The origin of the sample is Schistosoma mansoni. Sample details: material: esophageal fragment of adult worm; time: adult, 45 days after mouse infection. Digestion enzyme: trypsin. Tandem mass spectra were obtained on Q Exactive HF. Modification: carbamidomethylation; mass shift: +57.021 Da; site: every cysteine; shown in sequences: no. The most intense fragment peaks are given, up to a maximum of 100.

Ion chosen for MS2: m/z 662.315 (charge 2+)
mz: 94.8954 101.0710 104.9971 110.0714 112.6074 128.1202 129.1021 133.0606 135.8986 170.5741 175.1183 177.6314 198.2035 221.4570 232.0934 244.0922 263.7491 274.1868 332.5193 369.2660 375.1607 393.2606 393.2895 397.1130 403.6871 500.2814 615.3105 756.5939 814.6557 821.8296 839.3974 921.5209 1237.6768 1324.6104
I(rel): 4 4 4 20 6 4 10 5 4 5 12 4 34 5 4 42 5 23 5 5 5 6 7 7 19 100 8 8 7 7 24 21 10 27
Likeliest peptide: DQLQSHDPEVR (near certain)
Modifications: none | Elemental formula: C54H86N18O21 | Monoisotopic mass: 1322.6215 Da | Cleavages seen: 6 of 10 | Neutral mass: 1322.615 Da | Order not shown by the fragments: D1-Q2, L3-Q4, S5-H6, P8-E9
Peaks accounted for:
101.0710  imm Q
110.0714  imm H
175.1183  y1
244.0922  b2
274.1868  y2
500.2814  y4
615.3105  y5
839.3974  y7